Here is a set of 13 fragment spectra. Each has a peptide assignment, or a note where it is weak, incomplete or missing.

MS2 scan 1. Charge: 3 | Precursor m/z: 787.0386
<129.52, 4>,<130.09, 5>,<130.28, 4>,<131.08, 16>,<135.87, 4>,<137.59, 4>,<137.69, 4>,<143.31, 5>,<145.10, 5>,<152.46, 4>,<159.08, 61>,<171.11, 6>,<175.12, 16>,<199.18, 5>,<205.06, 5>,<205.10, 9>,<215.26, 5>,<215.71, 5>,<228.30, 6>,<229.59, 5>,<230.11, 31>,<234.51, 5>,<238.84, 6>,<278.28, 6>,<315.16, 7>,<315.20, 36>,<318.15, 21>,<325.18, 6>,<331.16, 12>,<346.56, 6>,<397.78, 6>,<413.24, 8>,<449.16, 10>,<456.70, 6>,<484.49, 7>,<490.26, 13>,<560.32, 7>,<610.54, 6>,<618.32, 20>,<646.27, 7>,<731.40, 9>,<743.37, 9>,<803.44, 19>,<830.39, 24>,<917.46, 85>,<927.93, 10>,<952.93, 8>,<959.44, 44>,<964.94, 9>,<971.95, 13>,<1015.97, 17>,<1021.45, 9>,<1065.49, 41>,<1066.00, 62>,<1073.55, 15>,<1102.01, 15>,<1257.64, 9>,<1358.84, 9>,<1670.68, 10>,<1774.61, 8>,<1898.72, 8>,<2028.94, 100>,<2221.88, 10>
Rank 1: SAATSSNGVDSLSSGVDALQISDR with a sodium ion in place of a proton (+21.982 Da); the site is not settled - tentative
Measured neutral mass: 2358.094 Da
Ion assignments: 2028.94 = y20, 917.46 = y8, 159.08 = b2, 1065.49 = y21++, 230.11 = b3, 618.32 = y5, 131.08 = a2, 175.12 = y1, 1073.55 = y10, 490.26 = y4, 331.16 = b4, 927.93 = y18++, 731.40 = y6

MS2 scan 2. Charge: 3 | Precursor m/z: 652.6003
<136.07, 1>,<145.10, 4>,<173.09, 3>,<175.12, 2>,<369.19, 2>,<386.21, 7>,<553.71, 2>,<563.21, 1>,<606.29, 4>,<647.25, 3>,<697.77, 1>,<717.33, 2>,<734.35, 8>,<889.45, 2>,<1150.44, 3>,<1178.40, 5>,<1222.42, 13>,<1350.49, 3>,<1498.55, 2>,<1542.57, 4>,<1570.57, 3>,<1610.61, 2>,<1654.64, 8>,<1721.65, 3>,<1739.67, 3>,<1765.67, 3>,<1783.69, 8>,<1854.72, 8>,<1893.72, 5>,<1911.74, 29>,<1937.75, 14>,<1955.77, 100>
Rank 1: TAENFANYTGDQGYPGGR, carrying a calcium ion in place of two protons (+37.947 Da) at an undetermined site - tentative
Measured neutral mass: 1954.779 Da
Ion assignments: 1955.77 = precursor, 1222.42 = b11, 734.35 = y7, 1854.72 = y17, 1783.69 = y16, 1654.64 = y15, 386.21 = y4, 145.10 = a2, 606.29 = y6, 1542.57 = a14, 1765.67 = y16-H2O, 173.09 = b2, 1350.49 = b12, 1570.57 = b14, 717.33 = y7-NH3, 175.12 = y1, 369.19 = y4-NH3, 136.07 = Imm-Y

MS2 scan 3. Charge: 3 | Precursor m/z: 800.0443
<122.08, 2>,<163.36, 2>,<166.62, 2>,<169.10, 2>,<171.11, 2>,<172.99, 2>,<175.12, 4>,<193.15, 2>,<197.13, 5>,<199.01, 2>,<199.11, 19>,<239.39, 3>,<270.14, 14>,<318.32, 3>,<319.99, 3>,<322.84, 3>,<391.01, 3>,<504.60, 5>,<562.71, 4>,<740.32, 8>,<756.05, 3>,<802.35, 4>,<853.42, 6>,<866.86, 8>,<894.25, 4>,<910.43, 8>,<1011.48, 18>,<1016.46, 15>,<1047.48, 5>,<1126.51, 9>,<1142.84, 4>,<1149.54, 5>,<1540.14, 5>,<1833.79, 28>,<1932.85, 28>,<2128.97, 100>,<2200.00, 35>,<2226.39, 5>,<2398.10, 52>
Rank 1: TPAPVVTEASSEESGNTATAESIK with a sodium ion in place of a proton (+21.982 Da) (unlocalised) - tentative
Measured neutral mass: 2397.111 Da
Ion assignments: 2128.97 = y21, 2398.10 = precursor, 2200.00 = y22, 1833.79 = y18, 1932.85 = y19, 199.11 = b2, 1016.46 = y20++, 270.14 = b3, 866.86 = y17++, 197.13 = int. PV, 802.35 = y16++, 171.11 = a2, 169.10 = int. PA

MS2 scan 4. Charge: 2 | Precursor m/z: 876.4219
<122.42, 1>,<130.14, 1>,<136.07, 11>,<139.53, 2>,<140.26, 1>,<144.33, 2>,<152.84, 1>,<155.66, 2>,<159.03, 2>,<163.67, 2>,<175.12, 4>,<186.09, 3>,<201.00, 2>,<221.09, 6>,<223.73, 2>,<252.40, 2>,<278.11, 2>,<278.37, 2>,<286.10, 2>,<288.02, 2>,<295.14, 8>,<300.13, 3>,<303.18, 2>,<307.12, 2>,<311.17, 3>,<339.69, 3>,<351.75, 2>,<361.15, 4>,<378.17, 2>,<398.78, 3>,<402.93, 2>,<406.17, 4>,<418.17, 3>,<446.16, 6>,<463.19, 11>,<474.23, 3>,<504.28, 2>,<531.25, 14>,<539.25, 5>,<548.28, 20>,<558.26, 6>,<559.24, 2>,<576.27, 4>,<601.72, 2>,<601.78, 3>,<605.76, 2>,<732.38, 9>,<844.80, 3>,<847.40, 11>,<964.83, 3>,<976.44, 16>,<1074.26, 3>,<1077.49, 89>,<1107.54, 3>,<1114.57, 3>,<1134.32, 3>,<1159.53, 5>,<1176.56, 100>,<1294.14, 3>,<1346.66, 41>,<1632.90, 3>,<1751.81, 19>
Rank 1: YGGQGIVTEDH(ox)YLQR - leaning
Measured neutral mass: 1750.829 Da
Ion assignments: 1176.56 = y9, 1077.49 = y8, 1346.66 = y11, 548.28 = a6, 1751.81 = precursor, 976.44 = y7, 847.40 = y6, 463.19 = b5, 136.07 = Imm-Y, 732.38 = y5, 221.09 = b2, 446.16 = b5-NH3, 558.26 = b6-H2O, 1159.53 = y9-NH3, 539.25 = y8++, 175.12 = y1, 576.27 = b6, 406.17 = b4, 300.13 = int. GGQG, 186.09 = int. GQ, 559.24 = b6-NH3, 378.17 = a4, 303.18 = y2, 278.11 = b3

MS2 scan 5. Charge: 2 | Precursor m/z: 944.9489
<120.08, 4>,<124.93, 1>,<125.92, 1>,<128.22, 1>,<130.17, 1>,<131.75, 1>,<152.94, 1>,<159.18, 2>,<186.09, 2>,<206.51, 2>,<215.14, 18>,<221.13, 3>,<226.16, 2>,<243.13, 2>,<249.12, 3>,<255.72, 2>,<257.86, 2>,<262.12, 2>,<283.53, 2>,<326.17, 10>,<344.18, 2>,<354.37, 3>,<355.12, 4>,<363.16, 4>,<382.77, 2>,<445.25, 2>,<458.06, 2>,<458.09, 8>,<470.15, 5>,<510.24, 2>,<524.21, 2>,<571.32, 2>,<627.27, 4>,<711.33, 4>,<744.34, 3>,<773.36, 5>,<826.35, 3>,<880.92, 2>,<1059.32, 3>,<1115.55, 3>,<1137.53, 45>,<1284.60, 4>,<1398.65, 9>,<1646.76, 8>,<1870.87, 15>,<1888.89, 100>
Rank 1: EITFNFPTIDKLDGQE + a sodium ion in place of a proton (+21.982 Da) (site open) - fairly confident
Measured neutral mass: 1887.883 Da
Ion assignments: 1888.89 = precursor, 1137.53 = y10, 215.14 = a2, 326.17 = b3-H2O, 1398.65 = y12, 1646.76 = y14, 470.15 = y4, 773.36 = y13++, 355.12 = y3, 120.08 = Imm-F, 1284.60 = y11, 711.33 = y6, 363.16 = int. TFN, 249.12 = int. TF, 221.13 = int. TF-CO, 826.35 = y7, 344.18 = b3, 262.12 = int. FN, 510.24 = int. TFNF, 243.13 = b2, 186.09 = int. GQ

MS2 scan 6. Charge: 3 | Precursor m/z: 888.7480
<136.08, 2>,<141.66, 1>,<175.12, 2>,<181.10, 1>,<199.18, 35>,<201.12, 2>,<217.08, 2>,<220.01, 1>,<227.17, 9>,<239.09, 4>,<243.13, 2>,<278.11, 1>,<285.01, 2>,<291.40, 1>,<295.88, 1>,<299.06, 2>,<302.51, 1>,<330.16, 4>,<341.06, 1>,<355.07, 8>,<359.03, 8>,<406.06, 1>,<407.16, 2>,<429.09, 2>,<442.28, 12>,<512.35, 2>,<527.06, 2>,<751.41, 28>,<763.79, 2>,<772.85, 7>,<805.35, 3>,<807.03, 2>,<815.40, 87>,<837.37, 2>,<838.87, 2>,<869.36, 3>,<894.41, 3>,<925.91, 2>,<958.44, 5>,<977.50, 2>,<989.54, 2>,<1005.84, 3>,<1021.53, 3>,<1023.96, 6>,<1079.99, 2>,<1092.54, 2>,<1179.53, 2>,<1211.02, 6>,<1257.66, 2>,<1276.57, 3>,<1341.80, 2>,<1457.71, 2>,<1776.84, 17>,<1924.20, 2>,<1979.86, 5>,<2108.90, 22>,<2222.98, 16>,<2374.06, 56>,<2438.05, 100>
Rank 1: LISELEELEGENEENVPM(ox)EPGIR and a sodium ion in place of a proton (+21.982 Da), position not fixed by the fragments - tentative
Measured neutral mass: 2663.222 Da
Ion assignments: 2438.05 = y21, 815.40 = y7, 2374.06 = y21-CH4SO, 199.18 = a2, 751.41 = y7-CH4SO, 2108.90 = y18, 442.28 = y4, 227.17 = b2, 1211.02 = y21-NH3++, 1979.86 = y17, 330.16 = int. ISE, 869.36 = y15++, 217.08 = int. SE, 837.37 = y15-CH4SO++, 925.91 = y16++, 243.13 = int. EL, 175.12 = y1, 201.12 = int. IS

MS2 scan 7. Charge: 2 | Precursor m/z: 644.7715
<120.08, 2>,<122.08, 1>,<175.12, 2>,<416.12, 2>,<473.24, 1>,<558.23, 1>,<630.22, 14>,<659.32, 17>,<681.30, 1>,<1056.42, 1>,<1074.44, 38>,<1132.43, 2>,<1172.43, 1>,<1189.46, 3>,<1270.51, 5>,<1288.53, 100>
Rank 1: VDFMDWGPGSR + a sodium ion in place of a proton (+21.982 Da) (site open) - fairly confident
Measured neutral mass: 1287.528 Da
Ion assignments: 1288.53 = precursor, 1074.44 = y9, 659.32 = y6, 630.22 = b5, 1189.46 = y10, 416.12 = int. FMD(na), 175.12 = y1, 120.08 = Imm-F, 1056.42 = y9-H2O, 1172.43 = y10-NH3, 473.24 = y5

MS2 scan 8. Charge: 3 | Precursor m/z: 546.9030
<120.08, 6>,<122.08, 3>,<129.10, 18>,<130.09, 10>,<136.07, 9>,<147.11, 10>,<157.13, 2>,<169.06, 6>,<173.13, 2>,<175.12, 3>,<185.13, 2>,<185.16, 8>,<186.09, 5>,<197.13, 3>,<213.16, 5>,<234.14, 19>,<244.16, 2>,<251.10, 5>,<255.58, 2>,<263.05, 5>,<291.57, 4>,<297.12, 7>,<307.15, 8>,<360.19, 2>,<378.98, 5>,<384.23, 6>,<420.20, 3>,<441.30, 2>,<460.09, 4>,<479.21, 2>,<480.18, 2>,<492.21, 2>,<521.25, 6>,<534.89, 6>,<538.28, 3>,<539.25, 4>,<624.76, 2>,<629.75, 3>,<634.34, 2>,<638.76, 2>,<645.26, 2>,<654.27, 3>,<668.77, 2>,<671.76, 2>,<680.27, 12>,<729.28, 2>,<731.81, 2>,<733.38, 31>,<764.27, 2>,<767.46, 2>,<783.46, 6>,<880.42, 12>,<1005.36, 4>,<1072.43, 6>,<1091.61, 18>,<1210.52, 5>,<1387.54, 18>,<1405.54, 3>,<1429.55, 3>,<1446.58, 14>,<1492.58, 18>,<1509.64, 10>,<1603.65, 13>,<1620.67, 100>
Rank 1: EGQNDIFYITGESK plus a calcium ion in place of two protons (+37.947 Da), site not determined - fairly confident
Measured neutral mass: 1637.687 Da
Ion assignments: 234.14 = y2, 129.10 = y1-H2O, 1387.54 = b12-H2O, 1492.58 = b13, 130.09 = y1-NH3, 1509.64 = y13, 147.11 = y1, 136.07 = Imm-Y, 297.12 = b3-H2O, 169.06 = b2-H2O, 120.08 = Imm-F, 521.25 = y5, 1210.52 = y10, 1005.36 = b8, 1405.54 = b12, 420.20 = y4, 654.27 = y11-NH3++, 634.34 = y6

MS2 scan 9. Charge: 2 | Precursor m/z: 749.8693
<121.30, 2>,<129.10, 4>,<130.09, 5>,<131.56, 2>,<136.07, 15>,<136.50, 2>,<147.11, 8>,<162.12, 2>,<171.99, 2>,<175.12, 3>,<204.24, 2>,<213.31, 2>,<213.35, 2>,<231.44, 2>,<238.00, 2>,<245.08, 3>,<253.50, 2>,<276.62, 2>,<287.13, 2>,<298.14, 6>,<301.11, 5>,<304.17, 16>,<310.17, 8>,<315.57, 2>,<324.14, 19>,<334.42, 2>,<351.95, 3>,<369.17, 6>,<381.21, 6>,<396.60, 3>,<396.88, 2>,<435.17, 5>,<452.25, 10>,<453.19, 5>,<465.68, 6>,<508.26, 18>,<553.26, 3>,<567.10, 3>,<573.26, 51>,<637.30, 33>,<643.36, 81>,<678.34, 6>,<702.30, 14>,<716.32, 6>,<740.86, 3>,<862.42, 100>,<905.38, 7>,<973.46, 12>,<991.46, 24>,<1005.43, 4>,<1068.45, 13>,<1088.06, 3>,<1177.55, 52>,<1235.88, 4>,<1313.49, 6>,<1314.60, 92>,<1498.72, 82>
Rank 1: AIHWEPSPEAAYK - confident
Chemical formula: C70H99N17O20
Measured neutral mass: 1497.724 Da
Ion assignments: 862.42 = y8, 1314.60 = y11, 1498.72 = precursor, 1177.55 = y10, 637.30 = b5, 991.46 = y9, 324.14 = int. HW, 508.26 = b4, 304.17 = b3-H2O, 136.07 = Imm-Y, 973.46 = y9-H2O, 452.25 = y4, 310.17 = y2, 147.11 = y1, 369.17 = int. PEAA, 678.34 = y6, 381.21 = y3, 298.14 = int. PEA, 435.17 = int. HWE-H2O, 453.19 = int. HWE, 130.09 = y1-NH3, 129.10 = y1-H2O, 740.86 = precursor-H2O++, 553.26 = int. PSPEAA

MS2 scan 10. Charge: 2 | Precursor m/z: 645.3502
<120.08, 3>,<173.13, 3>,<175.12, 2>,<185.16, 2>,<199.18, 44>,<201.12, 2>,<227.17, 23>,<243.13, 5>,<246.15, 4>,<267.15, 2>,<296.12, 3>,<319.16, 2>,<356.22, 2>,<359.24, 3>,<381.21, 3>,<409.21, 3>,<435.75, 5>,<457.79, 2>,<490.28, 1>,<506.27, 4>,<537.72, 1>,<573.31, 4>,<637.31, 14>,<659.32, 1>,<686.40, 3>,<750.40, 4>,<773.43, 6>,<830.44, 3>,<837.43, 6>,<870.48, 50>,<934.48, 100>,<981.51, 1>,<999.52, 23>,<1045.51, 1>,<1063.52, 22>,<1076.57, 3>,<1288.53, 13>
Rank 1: IIEPSLMM(ox)LAR - leaning / IIEPSLM(ox)MLAR - doubtful
Localization is not certain.
Measured neutral mass: 1288.686 Da
Ion assignments, assuming the first: 934.48 = y8, 870.48 = y8-CH4SO, 199.18 = a2, 999.52 = y9-CH4SO, 227.17 = b2, 1063.52 = y9, 637.31 = y5, 837.43 = y7, 773.43 = y7-CH4SO, 243.13 = int. IE, 246.15 = y2, 573.31 = y5-CH4SO, 750.40 = y6, 506.27 = y4, 686.40 = y6-CH4SO, 359.24 = y3, 173.13 = int. SL-CO, 175.12 = y1, 319.16 = y5++, 356.22 = b3, 201.12 = int. SL, 1045.51 = y9-H2O

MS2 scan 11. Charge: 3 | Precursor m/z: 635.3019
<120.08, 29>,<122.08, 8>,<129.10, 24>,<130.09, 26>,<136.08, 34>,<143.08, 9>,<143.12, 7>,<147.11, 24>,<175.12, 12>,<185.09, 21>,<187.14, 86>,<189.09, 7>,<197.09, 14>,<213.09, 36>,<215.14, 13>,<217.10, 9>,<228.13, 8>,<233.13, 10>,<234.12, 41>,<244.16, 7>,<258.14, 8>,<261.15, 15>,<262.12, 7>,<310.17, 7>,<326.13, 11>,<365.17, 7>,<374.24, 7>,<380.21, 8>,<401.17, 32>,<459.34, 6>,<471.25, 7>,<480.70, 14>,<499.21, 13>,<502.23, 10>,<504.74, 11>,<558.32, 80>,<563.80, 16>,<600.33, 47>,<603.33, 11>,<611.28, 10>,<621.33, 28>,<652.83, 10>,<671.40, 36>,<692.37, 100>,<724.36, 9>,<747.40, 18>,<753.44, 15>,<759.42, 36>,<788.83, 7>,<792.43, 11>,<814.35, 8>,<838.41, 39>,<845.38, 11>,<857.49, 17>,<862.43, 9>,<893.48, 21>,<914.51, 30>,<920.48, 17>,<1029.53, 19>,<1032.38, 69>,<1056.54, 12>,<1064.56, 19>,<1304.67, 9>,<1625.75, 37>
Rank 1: TILSSETM(ox)DIPDSVTIK + a calcium ion in place of two protons (+37.947 Da) (site open) - tentative
Measured neutral mass: 1902.884 Da
Ion assignments: 187.14 = a2, 1032.38 = b9, 1625.75 = y15-CH4SO, 759.42 = y7, 130.09 = y1-NH3, 147.11 = y1, 129.10 = y1-H2O, 215.14 = b2, 845.38 = y15++, 380.21 = y7++, 788.83 = y14++

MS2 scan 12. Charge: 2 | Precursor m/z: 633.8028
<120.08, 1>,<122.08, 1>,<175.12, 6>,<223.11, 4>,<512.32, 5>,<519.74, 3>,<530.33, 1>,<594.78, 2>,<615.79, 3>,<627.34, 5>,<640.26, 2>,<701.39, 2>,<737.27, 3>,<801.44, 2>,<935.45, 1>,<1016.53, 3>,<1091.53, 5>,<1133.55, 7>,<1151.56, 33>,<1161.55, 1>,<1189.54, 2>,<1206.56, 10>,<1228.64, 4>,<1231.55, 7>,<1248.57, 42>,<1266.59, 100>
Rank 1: DLAVEGNEIIR with a calcium ion in place of two protons (+37.947 Da) (unlocalised) - fairly confident
Measured neutral mass: 1265.591 Da
Ion assignments: 1266.59 = precursor, 1151.56 = y10, 1133.55 = y10-H2O, 175.12 = y1, 627.34 = y5-NH3, 512.32 = y4-H2O, 519.74 = y9++, 737.27 = b7, 701.39 = y6, 530.33 = y4

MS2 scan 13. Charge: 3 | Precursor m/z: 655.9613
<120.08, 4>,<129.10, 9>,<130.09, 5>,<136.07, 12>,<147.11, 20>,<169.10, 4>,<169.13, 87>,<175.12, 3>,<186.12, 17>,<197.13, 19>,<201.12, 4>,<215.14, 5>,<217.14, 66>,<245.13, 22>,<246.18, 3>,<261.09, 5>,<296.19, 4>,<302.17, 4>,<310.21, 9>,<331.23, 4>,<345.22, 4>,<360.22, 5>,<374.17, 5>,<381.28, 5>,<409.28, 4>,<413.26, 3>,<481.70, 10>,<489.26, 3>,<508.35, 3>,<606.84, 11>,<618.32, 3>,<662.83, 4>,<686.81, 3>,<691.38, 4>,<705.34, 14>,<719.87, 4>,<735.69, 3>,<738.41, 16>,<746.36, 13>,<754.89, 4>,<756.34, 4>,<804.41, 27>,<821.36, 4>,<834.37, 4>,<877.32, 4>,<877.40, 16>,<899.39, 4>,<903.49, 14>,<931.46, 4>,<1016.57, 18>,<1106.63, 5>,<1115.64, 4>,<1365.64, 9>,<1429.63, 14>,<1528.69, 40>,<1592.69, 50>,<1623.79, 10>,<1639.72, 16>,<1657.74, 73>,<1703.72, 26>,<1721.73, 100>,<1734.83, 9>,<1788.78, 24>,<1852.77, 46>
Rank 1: not identified
Measured neutral mass: 1964.862 Da

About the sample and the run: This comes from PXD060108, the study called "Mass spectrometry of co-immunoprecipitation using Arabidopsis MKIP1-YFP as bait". Sample from Arabidopsis thaliana. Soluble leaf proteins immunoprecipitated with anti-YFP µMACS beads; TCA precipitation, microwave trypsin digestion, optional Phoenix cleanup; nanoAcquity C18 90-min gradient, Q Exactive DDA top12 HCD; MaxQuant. The proteins underwent trypsin digestion. Instrument = Q Exactive. Fragments with a clear isotope pattern were recalculated as singly charged ions.